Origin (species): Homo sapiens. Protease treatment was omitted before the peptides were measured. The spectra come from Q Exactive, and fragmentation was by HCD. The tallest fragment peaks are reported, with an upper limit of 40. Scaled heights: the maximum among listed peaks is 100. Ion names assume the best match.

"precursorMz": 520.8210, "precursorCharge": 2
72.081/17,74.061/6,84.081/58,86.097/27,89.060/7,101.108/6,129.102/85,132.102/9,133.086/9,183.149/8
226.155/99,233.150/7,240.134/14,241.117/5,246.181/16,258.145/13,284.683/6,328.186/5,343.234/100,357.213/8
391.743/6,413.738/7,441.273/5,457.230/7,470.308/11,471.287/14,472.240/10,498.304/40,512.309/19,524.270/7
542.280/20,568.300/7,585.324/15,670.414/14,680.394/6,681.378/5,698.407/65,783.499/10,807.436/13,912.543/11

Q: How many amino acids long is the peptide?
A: The peptide has 9 residues.

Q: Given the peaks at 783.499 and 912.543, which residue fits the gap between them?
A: The residue mass of glutamate (E) is 129.043, which matches the gap of 129.044.

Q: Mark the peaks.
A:
72.081  imm. V
84.081  imm. K-17
86.097  imm. L/I
101.108  a1
226.155  internal PK
240.134  b2-18
241.117  b2-17
246.181  y2
258.145  b2
328.186  internal VDL
343.234  y3
357.213  b3
441.273  internal VDLI
457.230  internal EVDL
472.240  b4
512.309  parent-17(2+)
568.300  b5-17
585.324  b5
670.414  a6
680.394  b6-18
681.378  b6-17
698.407  b6
783.499  y7
912.543  y8

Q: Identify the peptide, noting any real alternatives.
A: KEVDLIPKV
Certainty: secure

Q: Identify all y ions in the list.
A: y2, y3, y7 and y8.

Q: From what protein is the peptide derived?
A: WASH complex subunit 2A (WASHC2A, Q641Q2), residues 125 to 133 (not unique: other genes encoding it, 1).

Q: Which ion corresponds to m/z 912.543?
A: The peak at m/z 912.543 is assigned to y8, which represents the last 8 residues (EVDLIPKV), charge 1+.